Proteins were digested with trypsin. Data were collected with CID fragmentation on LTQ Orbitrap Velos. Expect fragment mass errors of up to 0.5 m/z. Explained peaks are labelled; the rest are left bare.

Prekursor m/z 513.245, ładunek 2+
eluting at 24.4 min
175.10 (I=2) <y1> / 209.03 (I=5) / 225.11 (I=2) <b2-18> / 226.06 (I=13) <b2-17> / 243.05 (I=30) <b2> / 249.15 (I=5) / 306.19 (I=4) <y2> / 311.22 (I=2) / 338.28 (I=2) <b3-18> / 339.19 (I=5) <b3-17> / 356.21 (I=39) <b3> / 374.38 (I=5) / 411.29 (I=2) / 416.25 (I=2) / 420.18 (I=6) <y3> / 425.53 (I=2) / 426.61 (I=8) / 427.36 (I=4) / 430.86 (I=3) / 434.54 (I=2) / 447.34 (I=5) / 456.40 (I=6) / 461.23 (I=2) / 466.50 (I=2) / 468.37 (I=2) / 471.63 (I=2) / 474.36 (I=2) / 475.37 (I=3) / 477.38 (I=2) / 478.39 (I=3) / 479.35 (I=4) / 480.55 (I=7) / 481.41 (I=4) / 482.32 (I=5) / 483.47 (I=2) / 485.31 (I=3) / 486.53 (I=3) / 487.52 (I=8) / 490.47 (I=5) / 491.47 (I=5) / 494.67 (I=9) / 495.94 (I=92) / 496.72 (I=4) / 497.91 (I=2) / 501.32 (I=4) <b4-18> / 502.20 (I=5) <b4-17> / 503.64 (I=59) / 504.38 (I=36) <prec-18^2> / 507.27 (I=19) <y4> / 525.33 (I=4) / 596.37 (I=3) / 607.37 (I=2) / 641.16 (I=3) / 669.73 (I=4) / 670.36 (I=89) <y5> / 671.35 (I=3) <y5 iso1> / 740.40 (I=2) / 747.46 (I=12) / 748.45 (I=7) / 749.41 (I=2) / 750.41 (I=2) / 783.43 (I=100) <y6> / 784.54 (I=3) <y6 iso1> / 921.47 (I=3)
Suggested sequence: NQLYSNMR [99%]
Mods: none
Formula: C42H68N14O14S
Cleavages seen: 6 of 7
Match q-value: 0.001